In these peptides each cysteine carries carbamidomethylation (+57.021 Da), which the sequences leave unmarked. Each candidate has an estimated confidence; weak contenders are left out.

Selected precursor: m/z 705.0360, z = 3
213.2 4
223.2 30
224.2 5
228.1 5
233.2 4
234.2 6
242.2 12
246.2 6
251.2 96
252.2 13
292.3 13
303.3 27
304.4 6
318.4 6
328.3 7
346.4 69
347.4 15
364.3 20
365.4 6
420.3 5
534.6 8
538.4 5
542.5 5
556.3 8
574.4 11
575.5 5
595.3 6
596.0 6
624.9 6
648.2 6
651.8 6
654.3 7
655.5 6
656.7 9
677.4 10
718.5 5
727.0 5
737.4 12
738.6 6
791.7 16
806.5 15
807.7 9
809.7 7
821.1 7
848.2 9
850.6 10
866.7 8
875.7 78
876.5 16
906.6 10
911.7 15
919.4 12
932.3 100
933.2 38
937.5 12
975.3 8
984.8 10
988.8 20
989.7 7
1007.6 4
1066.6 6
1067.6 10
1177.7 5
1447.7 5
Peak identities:
m/z 246.2: y_2
m/z 303.3: y_3
m/z 574.4: y_5
m/z 737.4: y_6
m/z 850.6: y_7
m/z 937.5: y_8
m/z 1066.6: y_9
m/z 654.3: y_11^2+
m/z 875.7: y_15^2+
m/z 932.3: y_16^2+
m/z 988.8: y_17^2+
m/z 251.2: b_2
m/z 364.3: b_3
m/z 677.4: b_6
m/z 806.5: b_7
m/z 919.4: b_8
m/z 656.7: b_17^3+
m/z 228.1: y_2-H2O
m/z 556.3: y_5-H2O
m/z 1177.7: y_10-NH3
m/z 866.7: y_15-H2O^2+
m/z 233.2: b_2-H2O
m/z 346.4: b_3-H2O
m/z 223.2: a_2
m/z 365.4: b_3 isotope
m/z 575.5: y_5 isotope
m/z 738.6: y_6 isotope
m/z 807.7: b_7 isotope
Hits:
1) HLLPSEELQESLYRDGVK	99%
Chemical formula: C93H149N25O31; Monoisotopic mass: 2112.0851 Da; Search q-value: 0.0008; Protein: URB1 ribosome biosis homolog (URB1, A0A8V0Y8Q5); Organism: Gallus gallus; Observed mass: 2112.086 Da; Residues whose order the peaks leave open: P4-E6, R14-D15

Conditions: Sample species: Gallus gallus. The protein sample was treated with trypsin for digestion. Instrument: LTQ Orbitrap Velos. Fragments were measured at unit resolution, so match them within 0.5 m/z.